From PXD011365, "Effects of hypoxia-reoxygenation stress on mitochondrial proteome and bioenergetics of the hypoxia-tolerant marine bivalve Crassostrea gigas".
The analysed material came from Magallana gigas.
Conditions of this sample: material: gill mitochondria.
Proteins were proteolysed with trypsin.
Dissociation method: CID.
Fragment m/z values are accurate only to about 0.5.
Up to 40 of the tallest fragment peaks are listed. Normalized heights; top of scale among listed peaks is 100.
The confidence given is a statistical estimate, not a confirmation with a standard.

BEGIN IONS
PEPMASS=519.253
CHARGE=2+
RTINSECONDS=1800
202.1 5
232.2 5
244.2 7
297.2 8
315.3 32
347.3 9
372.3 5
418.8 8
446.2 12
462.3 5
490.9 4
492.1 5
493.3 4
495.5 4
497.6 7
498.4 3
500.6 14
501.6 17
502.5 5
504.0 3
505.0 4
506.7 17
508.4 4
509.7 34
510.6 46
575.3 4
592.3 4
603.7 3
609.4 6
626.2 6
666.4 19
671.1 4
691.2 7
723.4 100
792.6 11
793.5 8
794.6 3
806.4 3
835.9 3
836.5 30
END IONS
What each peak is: {"y(2) +GR": 232.2, "y(3) +D": 347.3, "y(4) +V": 446.2, "y(5) +Y": 609.4, "y(6) +G": 666.4, "y(7) +G": 723.4, "y(8) +I": 836.5, "y(8)++": 418.8, "y(9)++ +S": 462.3, "b(2) +NS": 202.1, "b(3) +I": 315.3, "b(4) +G": 372.3, "b(8)": 806.4, "b(3)-H2O": 297.2, "b(6)-NH3": 575.3, "p-H2O++": 510.6}
Matches: {"NSIGGYVDGR": 0.99}
Mods: none; Molecular formula: C43H68N14O16; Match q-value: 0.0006; Observed mass: 1036.491 Da; Order not shown by the fragments: G9-R10